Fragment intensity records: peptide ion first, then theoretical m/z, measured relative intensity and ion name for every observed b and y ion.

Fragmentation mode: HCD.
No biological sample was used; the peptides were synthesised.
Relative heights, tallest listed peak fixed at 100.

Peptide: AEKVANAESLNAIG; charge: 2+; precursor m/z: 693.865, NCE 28
189.12 <29%> y2 / 201.09 <5%> b2 / 260.16 <4%> y3 / 329.18 <5%> b3 / 374.20 <3%> y4 / 407.21 <1%> b8^2 / 428.25 <10%> b4 / 450.72 <4%> b9^2 /
499.29 <14%> b5 / 507.27 <6%> b10^2 / 564.29 <35%> b11^2 / 599.81 <100%> b12^2 / 613.33 <11%> b6 / 656.35 <12%> b13^2 / 684.37 <9%> b7 / 813.41 <12%> b8 /
900.44 <7%> b9 / 1013.53 <12%> b10 / 1127.57 <9%> b11 / 1198.61 <42%> b12

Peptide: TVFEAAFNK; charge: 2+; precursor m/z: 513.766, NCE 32
147.11 <11%> y1 / 201.12 <49%> b2 / 261.16 <31%> y2 / 348.19 <2%> b3 / 408.22 <32%> y3 / 413.71 <3%> y7^2 / 479.26 <21%> y4 / 550.30 <52%> y5 /
679.34 <28%> y6 / 826.41 <100%> y7 / 925.48 <2%> y8

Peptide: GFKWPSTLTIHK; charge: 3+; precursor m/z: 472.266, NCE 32
147.11 <31%> y1 / 205.10 <14%> b2 / 249.66 <8%> y4^2 / 260.14 <4%> b4^2 / 284.17 <97%> y2 / 306.20 <14%> y5^2 / 308.67 <14%> b5^2 / 333.19 <24%> b3 /
356.72 <7%> y6^2 / 397.26 <28%> y3 / 448.76 <13%> y8^2 / 459.25 <2%> b8^2 / 498.30 <100%> y4 / 519.27 <67%> b4 / 541.80 <5%> y9^2 / 605.85 <7%> y10^2 /
611.39 <53%> y5 / 616.32 <6%> b5 / 703.36 <6%> b6 / 712.44 <42%> y6 / 799.47 <20%> y7 / 804.40 <17%> b7 / 896.52 <40%> y8 / 1082.60 <2%> y9

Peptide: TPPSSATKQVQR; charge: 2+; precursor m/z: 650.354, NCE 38
175.12 <7%> y1 / 199.11 <19%> b2 / 296.16 <1%> b3 / 303.18 <4%> y2 / 402.25 <2%> y3 / 459.26 <3%> y8^2 / 502.78 <6%> y9^2 / 530.30 <6%> y4 /
551.30 <35%> y10^2 / 599.83 <65%> y11^2 / 658.40 <6%> y5 / 759.45 <11%> y6 / 830.48 <9%> y7 / 917.52 <14%> y8 / 1004.55 <24%> y9 / 1101.60 <100%> y10

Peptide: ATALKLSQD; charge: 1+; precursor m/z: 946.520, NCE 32
244.13 <23%> b3 / 262.10 <4%> y2 / 349.14 <7%> y3 / 357.21 <57%> b4 / 485.31 <18%> b5 / 590.31 <40%> y5 / 598.39 <100%> b6 / 685.42 <35%> b7 /
703.40 <15%> y6 / 774.44 <7%> y7 / 813.48 <14%> b8